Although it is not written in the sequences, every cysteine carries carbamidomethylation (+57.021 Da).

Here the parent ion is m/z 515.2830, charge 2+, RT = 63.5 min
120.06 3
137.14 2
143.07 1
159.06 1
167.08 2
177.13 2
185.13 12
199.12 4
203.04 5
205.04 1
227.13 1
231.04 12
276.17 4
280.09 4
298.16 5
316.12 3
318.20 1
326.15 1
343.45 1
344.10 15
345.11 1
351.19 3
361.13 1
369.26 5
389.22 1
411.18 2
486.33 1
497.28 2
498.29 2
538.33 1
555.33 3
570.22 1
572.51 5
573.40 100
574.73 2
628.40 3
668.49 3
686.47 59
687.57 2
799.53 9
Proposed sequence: DDLLGFALR(+10) 0.99
Precursor error: -1.5 ppm
Explained intensity: 84%
Backbone bonds with an ion: 6 of 8
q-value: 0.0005
Neutral mass: 1028.551 Da
Annotated peaks:
ion	m/z
y(5)+	573.40
y(6)+	686.47
b(3)+	344.10
b(2)+	231.04
y(1)+	185.13
y(7)+	799.53
y(3)+	369.26
a(2)+	203.04
y(2)+	298.16
imm F	120.06
y(5)-H2O+	555.33
y(3)-H2O+	351.19
y(6)-H2O+	668.49
a(3)+	316.12
y(6)+ M+1	687.57
y(1)-H2O+	167.08

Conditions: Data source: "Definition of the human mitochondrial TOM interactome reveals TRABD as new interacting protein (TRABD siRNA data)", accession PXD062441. Sample origin: Homo sapiens. Conditions of this sample: strain: HEK293 Flp-In T-REx; material: whole cell lysate; medium: SILAC DMEM high glucose with 10% dialyzed FBS; time: 72 h after siRNA transfection; silac mix: TRABD siRNA versus non-targeting siRNA. The enzyme used for digestion was trypsin. The mass spectrometer used was Orbitrap Ascend, with HCD as the fragmentation method. Expect fragment mass errors of up to 0.5 m/z.